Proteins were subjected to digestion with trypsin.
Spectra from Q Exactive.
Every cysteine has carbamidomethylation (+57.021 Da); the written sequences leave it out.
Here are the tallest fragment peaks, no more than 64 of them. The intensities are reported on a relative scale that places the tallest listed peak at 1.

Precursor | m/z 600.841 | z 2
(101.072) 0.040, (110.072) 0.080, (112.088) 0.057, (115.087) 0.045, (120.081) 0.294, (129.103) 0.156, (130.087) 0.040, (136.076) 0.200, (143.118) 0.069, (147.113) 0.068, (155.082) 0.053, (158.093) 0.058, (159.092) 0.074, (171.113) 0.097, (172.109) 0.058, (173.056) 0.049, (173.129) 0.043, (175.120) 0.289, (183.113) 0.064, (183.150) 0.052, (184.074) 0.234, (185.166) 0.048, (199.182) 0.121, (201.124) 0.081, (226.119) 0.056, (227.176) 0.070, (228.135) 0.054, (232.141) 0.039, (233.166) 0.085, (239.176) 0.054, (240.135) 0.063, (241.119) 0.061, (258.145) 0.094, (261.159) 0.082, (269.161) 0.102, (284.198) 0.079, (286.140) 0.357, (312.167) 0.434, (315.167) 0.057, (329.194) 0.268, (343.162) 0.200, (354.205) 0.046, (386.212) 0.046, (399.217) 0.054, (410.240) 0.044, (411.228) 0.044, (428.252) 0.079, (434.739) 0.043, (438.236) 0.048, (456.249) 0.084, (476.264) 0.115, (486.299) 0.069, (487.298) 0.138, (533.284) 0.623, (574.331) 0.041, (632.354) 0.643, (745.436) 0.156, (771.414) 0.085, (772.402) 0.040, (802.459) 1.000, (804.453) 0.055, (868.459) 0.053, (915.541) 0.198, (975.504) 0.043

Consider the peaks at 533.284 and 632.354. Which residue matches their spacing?
That is a gap of 99.070, so it matches valine (V) (residue mass 99.068).

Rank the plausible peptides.
GDIIGIVGFPGR (prob. 0.99)

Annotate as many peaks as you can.
175.120 → y1 +R
232.141 → y2 +G
329.194 → y3 +P
476.264 → y4 +F
533.284 → y5 +G
632.354 → y6 +V
745.436 → y7 +I
802.459 → y8 +G
915.541 → y9 +I
173.056 → b2 +GD
286.140 → b3 +I
456.249 → b5 +IG
158.093 → y1-NH3
312.167 → y3-NH3
438.236 → b5-H2O
258.145 → a3
428.252 → a5
143.118 → internal-IG-CO
155.082 → internal-PG
171.113 → internal-IG
199.182 → internal-II-CO
227.176 → internal-II
284.198 → internal-IIG
112.088 → immonium R-NH3
120.081 → immonium F

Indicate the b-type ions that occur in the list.
b2, b3 and b5.

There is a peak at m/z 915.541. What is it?
The ion at m/z 915.541 is y9, corresponding to the last 9 residues (IGIVGFPGR), charge 1+.